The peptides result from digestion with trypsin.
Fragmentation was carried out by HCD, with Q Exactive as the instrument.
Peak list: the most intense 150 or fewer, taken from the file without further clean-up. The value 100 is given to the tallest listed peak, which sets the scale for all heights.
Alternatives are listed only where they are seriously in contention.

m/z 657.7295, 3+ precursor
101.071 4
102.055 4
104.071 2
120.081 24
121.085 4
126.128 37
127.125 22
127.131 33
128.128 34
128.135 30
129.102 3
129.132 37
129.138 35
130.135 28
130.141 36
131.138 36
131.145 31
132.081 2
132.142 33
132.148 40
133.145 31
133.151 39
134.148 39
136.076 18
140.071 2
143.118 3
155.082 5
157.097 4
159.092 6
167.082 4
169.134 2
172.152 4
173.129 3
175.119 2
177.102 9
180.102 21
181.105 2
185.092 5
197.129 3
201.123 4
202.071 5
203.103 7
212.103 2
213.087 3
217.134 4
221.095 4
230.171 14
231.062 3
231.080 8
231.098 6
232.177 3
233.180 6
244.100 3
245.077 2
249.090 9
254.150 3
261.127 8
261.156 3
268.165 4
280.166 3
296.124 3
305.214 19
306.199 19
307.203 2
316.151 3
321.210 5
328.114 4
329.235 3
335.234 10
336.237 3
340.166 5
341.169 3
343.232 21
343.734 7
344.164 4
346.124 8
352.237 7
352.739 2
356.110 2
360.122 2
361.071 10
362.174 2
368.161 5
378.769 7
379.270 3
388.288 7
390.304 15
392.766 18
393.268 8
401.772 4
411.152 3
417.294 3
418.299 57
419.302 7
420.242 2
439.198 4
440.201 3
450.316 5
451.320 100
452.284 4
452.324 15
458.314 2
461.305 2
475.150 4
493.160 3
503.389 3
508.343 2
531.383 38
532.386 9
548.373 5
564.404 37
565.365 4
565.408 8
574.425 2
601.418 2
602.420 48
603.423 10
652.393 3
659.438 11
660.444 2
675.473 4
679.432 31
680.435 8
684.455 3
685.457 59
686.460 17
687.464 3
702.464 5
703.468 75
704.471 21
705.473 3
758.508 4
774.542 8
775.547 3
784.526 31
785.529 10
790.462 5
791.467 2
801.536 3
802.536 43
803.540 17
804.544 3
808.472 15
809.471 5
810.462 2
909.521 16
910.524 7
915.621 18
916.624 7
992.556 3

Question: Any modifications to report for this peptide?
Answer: Yes, list a TMTpro tag on the N-terminus, oxidation on M7 and a TMTpro tag on K12.

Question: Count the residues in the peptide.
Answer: 12 residues.

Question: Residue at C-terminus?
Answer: That is lysine (K).

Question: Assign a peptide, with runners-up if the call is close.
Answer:
- [TMTpro]-IIATVLM[Oxidation]TEDIK[TMTpro] | almost certain

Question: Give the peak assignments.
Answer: 102.055 -> Imm-E | 126.128 -> tag reporter | 127.125 -> tag reporter | 127.131 -> tag reporter | 128.128 -> tag reporter | 128.135 -> tag reporter | 129.132 -> tag reporter | 129.138 -> tag reporter | 130.135 -> tag reporter | 130.141 -> tag reporter | 131.138 -> tag reporter | 131.145 -> tag reporter | 132.142 -> tag reporter | 132.148 -> tag reporter | 133.145 -> tag reporter | 133.151 -> tag reporter | 134.148 -> tag reporter | 173.129 -> int. TV-CO | 201.123 -> int. TV | 203.103 -> int. TE-CO | 213.087 -> int. TE-H2O | 221.095 -> int. M[Oxidation]T-CO | 231.080 -> int. M[Oxidation]T-H2O | 231.098 -> int. TE | 245.077 -> int. ED | 249.090 -> int. M[Oxidation]T | 261.127 -> int. LM[Oxidation] | 305.214 -> whole tag | 328.114 -> int. TED-H2O | 344.164 -> int. LM[Oxidation]T-H2O | 346.124 -> int. TED | 362.174 -> int. LM[Oxidation]T | 390.304 -> a1 | 418.299 -> b1 | 419.302 -> b1 isotope | 451.320 -> y1 | 452.324 -> y1 isotope | 493.160 -> int. M[Oxidation]TED | 503.389 -> a2 | 531.383 -> b2 | 532.386 -> b2 isotope | 564.404 -> y2 | 565.408 -> y2 isotope | 574.425 -> a3 | 602.420 -> b3 | 603.423 -> b3 isotope | 675.473 -> a4 | 679.432 -> y3 | 680.435 -> y3 isotope | 685.457 -> b4-H2O | 686.460 -> b4-H2O isotope | 687.464 -> b4-H2O 2nd isotope | 703.468 -> b4 | 704.471 -> b4 isotope | 705.473 -> b4 2nd isotope | 774.542 -> a5 | 775.547 -> a5 isotope | 784.526 -> b5-H2O | 785.529 -> b5-H2O isotope | 790.462 -> y4-H2O | 791.467 -> y4-H2O isotope | 802.536 -> b5 | 803.540 -> b5 isotope | 804.544 -> b5 2nd isotope | 808.472 -> y4 | 809.471 -> y4 isotope | 909.521 -> y5 | 910.524 -> y5 isotope | 915.621 -> b6 | 916.624 -> b6 isotope | 992.556 -> y6-CH4SO

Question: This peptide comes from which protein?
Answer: Eukaryotic translation initiation factor 4 gamma 1 (EIF4G1, Q04637), residues 715 to 726.